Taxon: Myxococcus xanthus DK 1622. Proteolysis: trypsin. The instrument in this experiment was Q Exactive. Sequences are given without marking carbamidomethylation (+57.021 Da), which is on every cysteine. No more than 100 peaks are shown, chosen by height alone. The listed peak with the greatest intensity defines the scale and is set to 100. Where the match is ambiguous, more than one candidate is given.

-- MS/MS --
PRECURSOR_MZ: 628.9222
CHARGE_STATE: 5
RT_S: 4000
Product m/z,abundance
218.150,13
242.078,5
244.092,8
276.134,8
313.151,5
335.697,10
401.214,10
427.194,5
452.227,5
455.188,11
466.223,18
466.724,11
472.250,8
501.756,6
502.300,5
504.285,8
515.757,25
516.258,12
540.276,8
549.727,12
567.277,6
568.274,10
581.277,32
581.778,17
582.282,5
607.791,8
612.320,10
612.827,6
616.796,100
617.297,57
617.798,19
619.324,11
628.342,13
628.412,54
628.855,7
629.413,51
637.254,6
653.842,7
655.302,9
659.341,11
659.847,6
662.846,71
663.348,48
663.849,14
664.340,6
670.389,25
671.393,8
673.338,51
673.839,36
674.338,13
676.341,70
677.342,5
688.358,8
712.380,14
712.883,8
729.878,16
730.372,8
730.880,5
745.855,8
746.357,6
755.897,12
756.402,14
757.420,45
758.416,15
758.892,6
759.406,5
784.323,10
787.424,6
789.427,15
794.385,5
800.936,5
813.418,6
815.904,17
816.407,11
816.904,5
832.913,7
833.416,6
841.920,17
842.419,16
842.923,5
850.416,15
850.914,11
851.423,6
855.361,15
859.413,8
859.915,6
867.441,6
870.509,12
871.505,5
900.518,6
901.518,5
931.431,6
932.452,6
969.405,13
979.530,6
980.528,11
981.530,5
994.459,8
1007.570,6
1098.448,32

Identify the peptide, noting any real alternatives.
ATQDIHGAHVMALLGDSVTTDHISPAGNIAK
Estimated confidence: confident
Lower-ranked matches: n/a

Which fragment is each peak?
y2 = 218.150; internal QD = 244.092; internal SPAG = 313.151; y7++ = 335.697; internal TTDH = 455.188; b9++ = 466.223; b9++ 13C = 466.724; y5 = 502.300; y10++ = 504.285; b10++ = 515.757; b10++ 13C = 516.258; b11++ = 581.277; b11++ 13C = 581.778; b11++ 13C2 = 582.282; b12-H2O++ = 607.791; y12++ = 612.320; y12++ 13C = 612.827; b12++ = 616.796; b12++ 13C = 617.297; b12++ 13C2 = 617.798; y13-H2O++ = 653.842; y13++ = 662.846; y13++ 13C = 663.348; y13++ 13C2 = 663.849; y7 = 670.389; y7 13C = 671.393; b13++ = 673.338; b13++ 13C = 673.839; b13++ 13C2 = 674.338; y14++ = 712.380; y14++ 13C = 712.883; b14++ = 729.878; y15++ = 755.897; y15++ 13C = 756.402; y8 = 757.420; b8 = 794.385; y16++ = 813.418; b16++ = 815.904; b16++ 13C = 816.407; b16++ 13C2 = 816.904; y17-H2O++ = 832.913; y17-H2O++ 13C = 833.416; y17++ = 841.920; y17++ 13C = 842.419; y17++ 13C2 = 842.923; b17-H2O++ = 850.416; b17-H2O++ 13C = 850.914; b17-H2O++ 13C2 = 851.423; b17++ = 859.413; b17++ 13C = 859.915; y9 = 870.509; y9 13C = 871.505; b9 = 931.431; y10 = 1007.570

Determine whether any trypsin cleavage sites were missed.
No site was missed.

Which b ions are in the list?
b8, b9, b10, b11, b12, b13, b14, b16 and b17.

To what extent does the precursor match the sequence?
Against the calculated m/z of 628.9217, the error is +0.8 ppm.